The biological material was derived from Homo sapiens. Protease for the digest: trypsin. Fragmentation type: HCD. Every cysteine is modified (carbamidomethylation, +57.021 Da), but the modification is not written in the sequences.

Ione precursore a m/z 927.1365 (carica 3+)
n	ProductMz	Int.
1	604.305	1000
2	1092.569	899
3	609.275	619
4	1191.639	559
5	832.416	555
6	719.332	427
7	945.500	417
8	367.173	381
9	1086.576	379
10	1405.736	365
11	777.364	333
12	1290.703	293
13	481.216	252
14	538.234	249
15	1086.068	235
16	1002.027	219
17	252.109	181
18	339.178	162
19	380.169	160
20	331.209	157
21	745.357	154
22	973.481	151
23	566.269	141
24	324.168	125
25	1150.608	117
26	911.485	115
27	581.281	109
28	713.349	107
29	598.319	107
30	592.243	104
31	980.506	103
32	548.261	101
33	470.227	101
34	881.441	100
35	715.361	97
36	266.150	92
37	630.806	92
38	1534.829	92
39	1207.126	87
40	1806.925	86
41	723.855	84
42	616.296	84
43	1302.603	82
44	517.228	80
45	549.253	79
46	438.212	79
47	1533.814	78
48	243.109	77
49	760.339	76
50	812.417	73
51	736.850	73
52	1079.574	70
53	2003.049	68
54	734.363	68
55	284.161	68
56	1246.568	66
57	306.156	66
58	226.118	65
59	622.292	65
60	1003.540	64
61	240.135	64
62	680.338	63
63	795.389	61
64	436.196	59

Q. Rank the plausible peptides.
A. [+43.0058]-SVHNGAPAPVSGEKDVVFLLDGSEGVR (confidence 0.99)

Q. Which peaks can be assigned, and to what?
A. 331.209 = y3, 604.305 = y6, 719.332 = y7, 832.416 = y8, 945.500 = y9, 1092.569 = y10, 1191.639 = y11, 1290.703 = y12, 1405.736 = y13, 1806.925 = y17, 2003.049 = y19, 1002.027 = y19^2+, 1086.068 = y21^2+, 1207.126 = y24^2+, 367.173 = b3, 481.216 = b4, 538.234 = b5, 609.275 = b6, 777.364 = b8, 973.481 = b10, 745.357 = b15^2+, 592.243 = b6-NH3, 760.339 = b8-NH3, 339.178 = a3, 581.281 = a6, 226.118 = int GAP, 240.135 = int APA, 243.109 = int NGA, 252.109 = int HN, 266.150 = int PAP, 284.161 = int PVS, 380.169 = int HNGA, 470.227 = int PVSGE, 598.319 = int PVSGEK, 1086.576 = y21^2+ M+1

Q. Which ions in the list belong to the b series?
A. b3, b4, b5, b6, b8, b10 and b15.

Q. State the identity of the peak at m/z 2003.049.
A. Assignment for m/z 2003.049: y19, i.e. the last 19 residues (PVSGEKDVVFLLDGSEGVR), charge 1+.

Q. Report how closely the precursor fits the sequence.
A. From the calculated m/z, 927.1385, an error of -2.2 ppm follows.